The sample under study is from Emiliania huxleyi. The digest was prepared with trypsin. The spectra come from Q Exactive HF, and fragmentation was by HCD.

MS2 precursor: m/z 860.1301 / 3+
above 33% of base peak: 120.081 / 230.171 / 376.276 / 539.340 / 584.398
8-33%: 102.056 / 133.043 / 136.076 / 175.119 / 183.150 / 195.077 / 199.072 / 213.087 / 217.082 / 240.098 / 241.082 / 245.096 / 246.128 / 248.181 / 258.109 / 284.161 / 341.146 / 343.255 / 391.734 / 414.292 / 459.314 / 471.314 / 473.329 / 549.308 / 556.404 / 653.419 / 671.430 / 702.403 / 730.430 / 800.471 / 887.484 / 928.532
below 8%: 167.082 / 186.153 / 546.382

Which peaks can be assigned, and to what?
376.28 (y1 +K(tmt)); 539.34 (y2 +Y); 702.40 (y3 +Y); 887.48 (y5 +GQ); 343.26 (b1 +(tmt)-L); 414.29 (b2 +A); 471.31 (b3 +G); 584.40 (b4 +L); 671.43 (b5 +S); 800.47 (b6 +E); 928.53 (b7 +Q); 653.42 (b5-H2O); 556.40 (a4); 199.07 (internal-SE-H2O); 217.08 (internal-SE); 240.10 (internal-EQ-H2O); 258.11 (internal-EQ); 102.06 (immonium E); 120.08 (immonium F); 133.04 (immonium C(cam)); 136.08 (immonium Y); 230.17 (intact tag)

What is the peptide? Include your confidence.
#1 (tmt)-LAGLSEQETLC(cam)LFGQYYK(tmt): confident

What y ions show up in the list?
y1, y2, y3 and y5.

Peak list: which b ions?
b1, b2, b3, b4, b5, b6 and b7.

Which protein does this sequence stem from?
Uncharacterized protein (EHUX00137_LOCUS38966, A0A7S3WYJ1), residues 129 to 146; number of other genes with the same peptide: 2.